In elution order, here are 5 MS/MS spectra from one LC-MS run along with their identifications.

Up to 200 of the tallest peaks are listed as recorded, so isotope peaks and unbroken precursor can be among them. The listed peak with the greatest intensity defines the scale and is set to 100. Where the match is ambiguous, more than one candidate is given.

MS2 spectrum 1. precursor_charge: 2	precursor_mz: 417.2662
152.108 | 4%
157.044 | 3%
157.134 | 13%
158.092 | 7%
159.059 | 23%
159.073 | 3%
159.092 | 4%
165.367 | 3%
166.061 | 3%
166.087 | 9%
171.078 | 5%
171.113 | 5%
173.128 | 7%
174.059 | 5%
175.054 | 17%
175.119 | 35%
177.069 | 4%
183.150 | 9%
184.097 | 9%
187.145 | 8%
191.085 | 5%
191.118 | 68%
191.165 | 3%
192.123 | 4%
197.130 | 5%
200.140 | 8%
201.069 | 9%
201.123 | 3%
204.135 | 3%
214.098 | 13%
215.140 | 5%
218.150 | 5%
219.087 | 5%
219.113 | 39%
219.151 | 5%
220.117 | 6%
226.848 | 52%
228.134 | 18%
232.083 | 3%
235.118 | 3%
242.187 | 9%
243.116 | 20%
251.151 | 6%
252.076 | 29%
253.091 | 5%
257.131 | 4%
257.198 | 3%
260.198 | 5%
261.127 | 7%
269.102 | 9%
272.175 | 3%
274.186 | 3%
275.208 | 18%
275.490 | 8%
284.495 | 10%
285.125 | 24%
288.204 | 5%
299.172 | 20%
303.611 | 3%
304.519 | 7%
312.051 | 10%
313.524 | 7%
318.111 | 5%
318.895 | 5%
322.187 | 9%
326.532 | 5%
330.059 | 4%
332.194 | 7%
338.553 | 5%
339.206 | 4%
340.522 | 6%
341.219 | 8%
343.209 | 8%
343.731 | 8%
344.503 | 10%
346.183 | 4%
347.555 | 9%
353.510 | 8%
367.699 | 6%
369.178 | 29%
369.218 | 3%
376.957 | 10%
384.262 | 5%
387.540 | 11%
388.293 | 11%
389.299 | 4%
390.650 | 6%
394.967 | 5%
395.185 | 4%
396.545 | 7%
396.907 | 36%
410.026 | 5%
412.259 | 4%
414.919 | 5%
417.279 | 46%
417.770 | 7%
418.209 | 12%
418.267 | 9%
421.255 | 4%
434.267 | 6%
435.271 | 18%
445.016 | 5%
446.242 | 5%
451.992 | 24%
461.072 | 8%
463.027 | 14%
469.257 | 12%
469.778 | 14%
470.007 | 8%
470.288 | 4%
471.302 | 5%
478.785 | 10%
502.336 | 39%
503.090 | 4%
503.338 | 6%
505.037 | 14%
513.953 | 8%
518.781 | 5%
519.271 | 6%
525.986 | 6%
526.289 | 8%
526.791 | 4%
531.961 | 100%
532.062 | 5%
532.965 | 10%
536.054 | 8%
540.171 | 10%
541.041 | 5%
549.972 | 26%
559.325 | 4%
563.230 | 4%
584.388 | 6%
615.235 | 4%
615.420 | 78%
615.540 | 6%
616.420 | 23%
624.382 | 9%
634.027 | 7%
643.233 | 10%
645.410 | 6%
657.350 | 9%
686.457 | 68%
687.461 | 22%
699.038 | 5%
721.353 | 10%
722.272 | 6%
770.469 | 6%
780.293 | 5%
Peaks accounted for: 275.208 (y(2) +KK), 388.293 (y(3) +L), 502.336 (y(4) +N), 615.420 (y(5) +I), 686.457 (y(6) +A), 343.731 (y(6)^2+), 219.113 (b(2) +FA), 332.194 (b(3) +I), 446.242 (b(4) +N), 559.325 (b(5) +L), 257.198 (y(2)-H2O), 191.118 (a(2)), 299.172 (internal AIN), 341.219 (internal INL), 412.259 (internal AINL), 192.123 (a(2) M+1), 220.117 (b(2) M+1), 389.299 (y(3) M+1), 503.338 (y(4) M+1), 616.420 (y(5) M+1), 687.461 (y(6) M+1)
Match: FAINLKK
Confidence: secure, 98%
Other contenders: none

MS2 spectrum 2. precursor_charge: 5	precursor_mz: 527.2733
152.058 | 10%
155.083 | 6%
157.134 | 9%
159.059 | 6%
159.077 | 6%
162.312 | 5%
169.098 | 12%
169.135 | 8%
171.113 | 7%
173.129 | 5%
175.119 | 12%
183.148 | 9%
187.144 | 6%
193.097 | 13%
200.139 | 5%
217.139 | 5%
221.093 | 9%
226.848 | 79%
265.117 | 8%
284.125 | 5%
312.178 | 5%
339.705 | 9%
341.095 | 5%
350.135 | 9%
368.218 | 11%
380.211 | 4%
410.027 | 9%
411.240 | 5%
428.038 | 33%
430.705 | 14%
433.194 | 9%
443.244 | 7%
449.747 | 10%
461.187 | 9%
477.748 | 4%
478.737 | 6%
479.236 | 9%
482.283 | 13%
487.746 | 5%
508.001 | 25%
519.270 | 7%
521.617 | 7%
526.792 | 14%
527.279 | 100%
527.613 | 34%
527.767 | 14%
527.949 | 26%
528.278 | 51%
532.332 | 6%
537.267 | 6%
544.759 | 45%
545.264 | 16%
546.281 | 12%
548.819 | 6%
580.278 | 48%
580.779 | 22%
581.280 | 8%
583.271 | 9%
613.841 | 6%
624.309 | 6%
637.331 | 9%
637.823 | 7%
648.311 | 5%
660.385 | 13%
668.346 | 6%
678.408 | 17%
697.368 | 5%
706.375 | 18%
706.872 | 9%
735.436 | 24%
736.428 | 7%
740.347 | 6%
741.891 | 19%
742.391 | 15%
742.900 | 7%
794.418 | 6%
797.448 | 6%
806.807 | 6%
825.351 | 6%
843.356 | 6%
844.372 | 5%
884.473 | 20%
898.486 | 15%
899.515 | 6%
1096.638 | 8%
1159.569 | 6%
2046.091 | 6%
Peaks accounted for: 175.119 (y(1) +R), 312.178 (y(2) +H), 411.240 (y(3) +V), 482.283 (y(4) +A), 678.408 (y(6) +PV), 339.705 (y(6)^2+), 735.436 (y(7) +G), 368.218 (y(7)^2+), 898.486 (y(8) +Y), 449.747 (y(8)^2+), 624.309 (y(11)^2+ +GYE), 430.705 (b(8)^2+), 544.759 (b(10)^2+ +ID), 1159.569 (b(11) +A), 580.278 (b(11)^2+), 478.737 (b(9)-NH3^2+), 157.134 (a(2)), 350.135 (internal GYE), 545.264 (b(10)^2+ M+1), 580.779 (b(11)^2+ M+1), 581.280 (b(11)^2+ M+2)
Match: IAGHHSQEIDAILGYEYGPVAVHR
Confidence: probable, 90%
Other contenders: none

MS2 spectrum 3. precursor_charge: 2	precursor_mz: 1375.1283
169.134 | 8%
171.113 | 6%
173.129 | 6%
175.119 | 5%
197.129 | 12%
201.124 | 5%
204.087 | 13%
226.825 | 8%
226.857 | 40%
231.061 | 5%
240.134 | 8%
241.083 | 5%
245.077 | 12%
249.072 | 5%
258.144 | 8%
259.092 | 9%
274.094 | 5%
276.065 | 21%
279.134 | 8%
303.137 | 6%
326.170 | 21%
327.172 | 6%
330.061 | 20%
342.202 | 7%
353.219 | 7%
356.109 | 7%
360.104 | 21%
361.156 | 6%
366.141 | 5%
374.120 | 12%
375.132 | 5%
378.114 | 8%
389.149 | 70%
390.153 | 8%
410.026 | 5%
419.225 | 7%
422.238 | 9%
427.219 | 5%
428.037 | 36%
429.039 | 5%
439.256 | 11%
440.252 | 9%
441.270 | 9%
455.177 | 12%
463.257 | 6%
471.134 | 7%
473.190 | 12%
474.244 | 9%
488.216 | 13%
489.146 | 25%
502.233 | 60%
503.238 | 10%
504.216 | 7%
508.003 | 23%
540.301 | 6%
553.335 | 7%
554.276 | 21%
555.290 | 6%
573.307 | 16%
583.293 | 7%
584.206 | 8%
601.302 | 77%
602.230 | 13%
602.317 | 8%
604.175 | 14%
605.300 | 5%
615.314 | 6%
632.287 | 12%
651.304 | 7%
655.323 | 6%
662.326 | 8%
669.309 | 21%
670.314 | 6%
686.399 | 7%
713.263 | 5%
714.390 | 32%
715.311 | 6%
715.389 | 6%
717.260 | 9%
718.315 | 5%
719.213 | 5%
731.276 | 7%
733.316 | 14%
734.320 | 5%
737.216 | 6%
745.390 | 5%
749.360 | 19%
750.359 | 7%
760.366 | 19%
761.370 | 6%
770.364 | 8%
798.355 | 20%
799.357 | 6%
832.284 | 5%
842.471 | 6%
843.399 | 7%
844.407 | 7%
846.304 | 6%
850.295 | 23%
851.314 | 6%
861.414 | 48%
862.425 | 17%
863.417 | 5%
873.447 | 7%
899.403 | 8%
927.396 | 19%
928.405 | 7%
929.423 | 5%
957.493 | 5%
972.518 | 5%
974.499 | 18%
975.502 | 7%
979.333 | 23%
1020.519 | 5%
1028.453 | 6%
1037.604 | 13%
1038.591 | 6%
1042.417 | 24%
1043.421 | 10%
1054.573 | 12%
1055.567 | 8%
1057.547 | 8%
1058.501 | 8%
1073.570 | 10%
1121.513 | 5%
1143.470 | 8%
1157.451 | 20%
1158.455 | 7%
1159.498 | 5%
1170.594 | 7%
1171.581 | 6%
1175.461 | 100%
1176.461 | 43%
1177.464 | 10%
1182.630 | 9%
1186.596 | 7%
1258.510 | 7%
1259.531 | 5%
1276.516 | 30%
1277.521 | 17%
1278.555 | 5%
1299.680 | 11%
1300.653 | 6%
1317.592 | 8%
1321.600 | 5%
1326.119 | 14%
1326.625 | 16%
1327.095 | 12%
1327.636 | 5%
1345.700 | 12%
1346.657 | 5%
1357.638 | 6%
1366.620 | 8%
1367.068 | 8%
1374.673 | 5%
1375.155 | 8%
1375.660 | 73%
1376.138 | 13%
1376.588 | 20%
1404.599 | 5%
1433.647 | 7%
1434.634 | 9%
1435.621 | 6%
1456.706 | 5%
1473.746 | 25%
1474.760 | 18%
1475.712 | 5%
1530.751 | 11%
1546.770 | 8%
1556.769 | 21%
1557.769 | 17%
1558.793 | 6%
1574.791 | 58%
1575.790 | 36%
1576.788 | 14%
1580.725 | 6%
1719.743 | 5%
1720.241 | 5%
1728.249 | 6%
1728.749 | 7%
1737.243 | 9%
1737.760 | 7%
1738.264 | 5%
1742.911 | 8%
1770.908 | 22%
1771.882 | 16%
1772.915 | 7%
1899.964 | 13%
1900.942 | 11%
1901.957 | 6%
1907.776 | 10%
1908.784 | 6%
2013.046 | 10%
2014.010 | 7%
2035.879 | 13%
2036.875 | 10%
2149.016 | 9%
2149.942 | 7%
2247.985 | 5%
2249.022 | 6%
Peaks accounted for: 249.072 (y(2) +DD), 378.114 (y(3) +E), 737.216 (y(6) +DDE), 850.295 (y(7) +L), 979.333 (y(8) +E), 1175.461 (y(10) +PV), 1276.516 (y(11) +T), 1907.776 (y(16)), 2035.879 (y(17) +K), 2247.985 (y(19) +VI), 276.065 (b(2) +C[+57.0215]D), 389.149 (b(3) +L), 502.233 (b(4) +L), 601.302 (b(5) +V), 714.390 (b(6) +I), 842.471 (b(7) +K), 1054.573 (b(9) +PD), 1182.630 (b(10) +Q), 1345.700 (b(11) +Y), 1473.746 (b(12) +Q), 1574.791 (b(13) +T), 1770.908 (b(15) +PV), 1899.964 (b(16) +E), 2013.046 (b(17) +L), 231.061 (y(2)-H2O), 360.104 (y(3)-H2O), 489.146 (y(4)-H2O), 604.175 (y(5)-H2O), 719.213 (y(6)-H2O), 832.284 (y(7)-H2O), 1157.451 (y(10)-H2O), 1258.510 (y(11)-H2O), 583.293 (b(5)-H2O), 1456.706 (b(12)-NH3), 1556.769 (b(13)-H2O), 361.156 (a(3)), 573.307 (a(5)), 1742.911 (a(15)), 1366.620 (parent-NH3^2+), 169.134 (internal PV-CO), 197.129 (internal PV), 241.083 (internal EE-H2O), 245.077 (internal DE), 259.092 (internal EE), 326.170 (internal PVE), 342.202 (internal DLL), 356.109 (internal DEE-H2O), 374.120 (internal DEE), 427.219 (internal TPVE), 439.256 (internal PVEL), 441.270 (internal DLLV), 473.190 (internal ELDD), 669.309 (internal PVELDD), 733.316 (internal PDQYQT), 327.172 (internal PVE M+1), 390.153 (b(3) M+1), 503.238 (b(4) M+1), 670.314 (internal PVELDD M+1), 715.389 (b(6) M+1), 734.320 (internal PDQYQT M+1), 1158.455 (y(10)-H2O M+1), 1176.461 (y(10) M+1), 1177.464 (y(10) M+2), 1277.521 (y(11) M+1), 1474.760 (b(12) M+1), 1557.769 (b(13)-H2O M+1), 1575.790 (b(13) M+1), 1576.788 (b(13) M+2), 1908.784 (y(16) M+1), 2036.875 (y(17) M+1)
Match: C[+57.0215]DLLVIKPDQYQTPVELDDEEDD
Confidence: secure, 99%
Other contenders: none

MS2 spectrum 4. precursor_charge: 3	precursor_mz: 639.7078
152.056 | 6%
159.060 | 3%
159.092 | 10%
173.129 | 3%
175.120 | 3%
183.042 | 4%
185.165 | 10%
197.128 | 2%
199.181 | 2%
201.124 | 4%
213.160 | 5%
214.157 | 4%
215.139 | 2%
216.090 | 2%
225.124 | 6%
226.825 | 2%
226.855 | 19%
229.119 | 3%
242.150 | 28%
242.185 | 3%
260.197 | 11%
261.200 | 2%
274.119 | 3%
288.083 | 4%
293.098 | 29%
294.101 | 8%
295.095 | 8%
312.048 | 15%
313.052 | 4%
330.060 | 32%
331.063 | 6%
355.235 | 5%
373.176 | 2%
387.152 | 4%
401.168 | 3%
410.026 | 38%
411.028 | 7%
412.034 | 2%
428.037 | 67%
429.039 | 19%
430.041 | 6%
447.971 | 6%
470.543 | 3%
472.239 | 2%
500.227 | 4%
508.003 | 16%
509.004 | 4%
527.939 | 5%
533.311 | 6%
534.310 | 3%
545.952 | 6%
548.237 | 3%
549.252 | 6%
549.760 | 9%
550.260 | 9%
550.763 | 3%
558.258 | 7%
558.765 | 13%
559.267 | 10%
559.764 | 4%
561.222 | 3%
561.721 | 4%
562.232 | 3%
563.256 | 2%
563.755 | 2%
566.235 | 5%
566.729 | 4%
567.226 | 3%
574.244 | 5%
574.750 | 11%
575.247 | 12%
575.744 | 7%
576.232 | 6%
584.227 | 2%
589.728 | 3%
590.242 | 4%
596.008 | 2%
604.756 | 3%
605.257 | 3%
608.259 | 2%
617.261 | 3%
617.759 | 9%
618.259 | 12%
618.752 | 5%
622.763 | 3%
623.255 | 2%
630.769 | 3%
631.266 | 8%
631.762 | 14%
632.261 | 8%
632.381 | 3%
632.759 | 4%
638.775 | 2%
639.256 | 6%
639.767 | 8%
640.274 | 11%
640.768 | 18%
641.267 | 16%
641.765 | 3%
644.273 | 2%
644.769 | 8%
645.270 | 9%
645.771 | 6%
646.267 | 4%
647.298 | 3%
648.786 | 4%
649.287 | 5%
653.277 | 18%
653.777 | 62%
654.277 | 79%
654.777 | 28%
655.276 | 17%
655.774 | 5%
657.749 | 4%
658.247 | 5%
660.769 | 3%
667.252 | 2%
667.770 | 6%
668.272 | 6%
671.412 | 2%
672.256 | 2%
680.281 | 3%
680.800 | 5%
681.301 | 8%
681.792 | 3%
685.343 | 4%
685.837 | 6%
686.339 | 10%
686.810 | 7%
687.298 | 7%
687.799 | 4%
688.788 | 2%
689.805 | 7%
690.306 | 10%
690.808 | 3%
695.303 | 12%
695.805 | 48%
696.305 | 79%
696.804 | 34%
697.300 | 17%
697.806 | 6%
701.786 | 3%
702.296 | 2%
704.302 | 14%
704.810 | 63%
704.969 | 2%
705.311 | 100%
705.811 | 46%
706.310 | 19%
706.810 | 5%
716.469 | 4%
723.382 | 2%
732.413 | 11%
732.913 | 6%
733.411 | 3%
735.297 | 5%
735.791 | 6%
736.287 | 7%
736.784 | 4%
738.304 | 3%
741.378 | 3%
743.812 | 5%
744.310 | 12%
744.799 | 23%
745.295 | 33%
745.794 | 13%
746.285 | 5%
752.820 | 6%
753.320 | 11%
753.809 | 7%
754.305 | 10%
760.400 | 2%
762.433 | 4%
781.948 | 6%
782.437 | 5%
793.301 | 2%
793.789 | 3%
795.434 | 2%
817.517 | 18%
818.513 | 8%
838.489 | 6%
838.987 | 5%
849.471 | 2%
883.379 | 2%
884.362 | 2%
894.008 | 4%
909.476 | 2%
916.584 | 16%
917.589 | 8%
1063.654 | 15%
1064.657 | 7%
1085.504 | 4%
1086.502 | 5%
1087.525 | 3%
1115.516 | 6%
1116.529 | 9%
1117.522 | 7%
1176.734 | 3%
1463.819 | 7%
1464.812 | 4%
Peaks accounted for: 260.197 (y(2) +LK), 716.469 (y(6)), 817.517 (y(7) +T), 916.584 (y(8) +V), 1063.654 (y(9) +F), 1176.734 (y(10) +L), 1463.819 (y(13) +GDD), 732.413 (y(13)^2+), 781.948 (y(14)^2+ +V), 838.489 (y(15)^2+ +L), 242.150 (b(2) +IQ), 355.235 (b(3) +L), 741.378 (b(7)), 894.008 (y(16)-NH3^2+), 225.124 (b(2)-NH3), 214.157 (a(2)), 261.200 (y(2) M+1), 732.913 (y(13)^2+ M+1), 733.411 (y(13)^2+ M+2), 818.513 (y(7) M+1), 838.987 (y(15)^2+ M+1), 917.589 (y(8) M+1), 1064.657 (y(9) M+1), 1464.812 (y(13) M+1)
Match: IQLVGDDLFVTNTKILK
Confidence: probable, 90%
Other contenders: none

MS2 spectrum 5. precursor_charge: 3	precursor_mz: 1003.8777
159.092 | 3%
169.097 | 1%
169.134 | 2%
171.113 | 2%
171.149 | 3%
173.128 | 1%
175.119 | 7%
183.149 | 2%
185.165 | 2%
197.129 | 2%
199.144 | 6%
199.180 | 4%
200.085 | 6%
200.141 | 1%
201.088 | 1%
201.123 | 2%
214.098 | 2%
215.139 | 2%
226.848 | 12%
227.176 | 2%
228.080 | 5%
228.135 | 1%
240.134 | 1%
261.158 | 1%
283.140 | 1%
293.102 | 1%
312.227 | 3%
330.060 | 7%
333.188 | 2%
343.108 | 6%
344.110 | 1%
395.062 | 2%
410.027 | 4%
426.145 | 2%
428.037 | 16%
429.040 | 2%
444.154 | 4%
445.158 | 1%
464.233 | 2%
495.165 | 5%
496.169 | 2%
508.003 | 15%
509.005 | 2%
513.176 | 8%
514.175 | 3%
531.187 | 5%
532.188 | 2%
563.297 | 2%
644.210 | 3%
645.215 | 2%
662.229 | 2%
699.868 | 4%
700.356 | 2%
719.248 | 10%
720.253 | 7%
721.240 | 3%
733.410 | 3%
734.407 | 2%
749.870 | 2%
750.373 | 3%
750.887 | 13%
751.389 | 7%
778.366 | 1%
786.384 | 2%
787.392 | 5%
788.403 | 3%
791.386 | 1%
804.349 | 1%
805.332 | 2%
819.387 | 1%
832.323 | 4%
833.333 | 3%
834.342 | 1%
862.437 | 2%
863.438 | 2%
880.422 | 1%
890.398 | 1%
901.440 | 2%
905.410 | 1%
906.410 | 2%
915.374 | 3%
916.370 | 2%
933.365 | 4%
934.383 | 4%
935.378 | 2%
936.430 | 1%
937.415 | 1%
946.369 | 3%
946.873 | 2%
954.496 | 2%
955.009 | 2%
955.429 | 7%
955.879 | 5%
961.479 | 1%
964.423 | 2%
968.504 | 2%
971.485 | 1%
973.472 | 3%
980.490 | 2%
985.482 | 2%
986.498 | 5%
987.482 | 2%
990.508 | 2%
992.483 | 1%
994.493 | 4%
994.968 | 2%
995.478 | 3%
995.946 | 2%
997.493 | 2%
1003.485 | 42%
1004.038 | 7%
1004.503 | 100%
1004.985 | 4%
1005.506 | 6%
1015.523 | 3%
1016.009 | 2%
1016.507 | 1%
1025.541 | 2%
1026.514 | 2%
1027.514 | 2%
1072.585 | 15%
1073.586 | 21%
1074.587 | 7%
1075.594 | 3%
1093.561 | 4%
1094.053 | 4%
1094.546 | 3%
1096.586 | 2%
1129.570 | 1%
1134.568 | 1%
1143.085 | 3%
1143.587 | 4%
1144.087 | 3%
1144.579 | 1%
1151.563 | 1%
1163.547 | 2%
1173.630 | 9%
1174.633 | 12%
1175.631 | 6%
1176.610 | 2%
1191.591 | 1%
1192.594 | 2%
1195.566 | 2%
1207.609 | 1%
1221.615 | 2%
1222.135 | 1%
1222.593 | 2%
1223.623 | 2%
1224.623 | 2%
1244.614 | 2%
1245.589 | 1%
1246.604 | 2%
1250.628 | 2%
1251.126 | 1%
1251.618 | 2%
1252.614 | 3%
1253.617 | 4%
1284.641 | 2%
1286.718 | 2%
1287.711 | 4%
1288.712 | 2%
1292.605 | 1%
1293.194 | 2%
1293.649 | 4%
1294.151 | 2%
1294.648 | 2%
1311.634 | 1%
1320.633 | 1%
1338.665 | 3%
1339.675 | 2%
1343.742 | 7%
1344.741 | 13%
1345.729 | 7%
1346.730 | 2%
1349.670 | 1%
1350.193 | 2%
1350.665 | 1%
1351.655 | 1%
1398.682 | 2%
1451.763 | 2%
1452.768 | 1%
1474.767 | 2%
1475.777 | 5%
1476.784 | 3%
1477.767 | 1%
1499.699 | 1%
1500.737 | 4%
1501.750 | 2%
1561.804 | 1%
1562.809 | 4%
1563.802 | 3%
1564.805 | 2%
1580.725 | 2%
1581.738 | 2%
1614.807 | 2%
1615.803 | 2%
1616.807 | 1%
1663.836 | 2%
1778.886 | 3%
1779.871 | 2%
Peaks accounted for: 175.119 (y(1) +R), 968.504 (y(8)), 1025.541 (y(9) +G), 1096.586 (y(10) +A), 1338.665 (y(12) +NQ), 1451.763 (y(13) +L), 1614.807 (y(14) +Y), 1015.523 (y(18)^2+), 1093.561 (y(20)^2+ +GV), 1143.085 (y(21)^2+ +V), 199.144 (b(2) +VV), 312.227 (b(3) +I), 1207.609 (y(11)-NH3), 971.485 (y(17)-NH3^2+), 1134.568 (y(21)-NH3^2+), 1284.641 (y(25)-NH3^2+), 171.149 (a(2)), 159.092 (imm. W), 1094.053 (y(20)^2+ M+1), 1094.546 (y(20)^2+ M+2), 1143.587 (y(21)^2+ M+1), 1144.087 (y(21)^2+ M+2), 1144.579 (y(21)^2+ M+3), 1339.675 (y(12) M+1), 1452.768 (y(13) M+1), 1615.803 (y(14) M+1), 1616.807 (y(14) M+2)
Match: VVILGSGVVGVASAWYLNQAGHEVTVIDR
Confidence: probable, 90%
Other contenders: none

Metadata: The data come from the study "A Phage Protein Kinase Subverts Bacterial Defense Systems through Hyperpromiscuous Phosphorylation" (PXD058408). The sample under study is from Escherichia coli. Sample conditions: material: cells. Enzyme used for proteolysis: trypsin. Method used for fragmentation: HCD.